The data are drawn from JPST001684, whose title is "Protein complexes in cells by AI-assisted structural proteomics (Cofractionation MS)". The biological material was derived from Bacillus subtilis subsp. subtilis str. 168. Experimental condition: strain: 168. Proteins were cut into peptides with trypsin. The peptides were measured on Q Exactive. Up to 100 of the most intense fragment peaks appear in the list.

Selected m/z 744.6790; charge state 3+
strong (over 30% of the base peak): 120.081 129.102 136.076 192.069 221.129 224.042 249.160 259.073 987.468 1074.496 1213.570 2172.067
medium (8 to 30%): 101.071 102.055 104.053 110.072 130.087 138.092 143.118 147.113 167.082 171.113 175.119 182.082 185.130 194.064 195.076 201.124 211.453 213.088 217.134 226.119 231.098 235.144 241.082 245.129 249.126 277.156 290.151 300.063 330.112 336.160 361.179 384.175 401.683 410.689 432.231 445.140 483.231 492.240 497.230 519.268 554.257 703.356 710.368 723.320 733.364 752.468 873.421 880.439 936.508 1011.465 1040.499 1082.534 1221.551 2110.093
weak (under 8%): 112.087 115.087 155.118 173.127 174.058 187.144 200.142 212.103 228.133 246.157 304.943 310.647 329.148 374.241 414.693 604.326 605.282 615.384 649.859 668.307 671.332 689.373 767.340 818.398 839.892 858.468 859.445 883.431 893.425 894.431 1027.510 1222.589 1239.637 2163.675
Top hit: EEGGRHTPFFSNYRPQFY (confidence 99%)
Formula: C103H138N28O29; Calculated mass: 2231.0185 Da; Share of listed intensity explained: 30%; Bond coverage: 9 of 17; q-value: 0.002; Organism: Bacillus subtilis; Residues whose order the peaks leave open: E1-T7, P8-F9, P15-Q16
What each peak is:
182.082,y1
329.148,y2
554.257,y4
710.368,y5
873.421,y6
987.468,y7
1074.496,y8
1221.551,y9
767.340,b7
384.175,b7^2+
1011.465,b9
839.892,b14^2+
241.082,b2-H2O
497.230,b9-H2O^2+
102.055,a1
231.098,a2
483.231,internal-HTPF
101.071,immonium Q
110.072,immonium H
112.087,immonium R-NH3
120.081,immonium F
136.076,immonium Y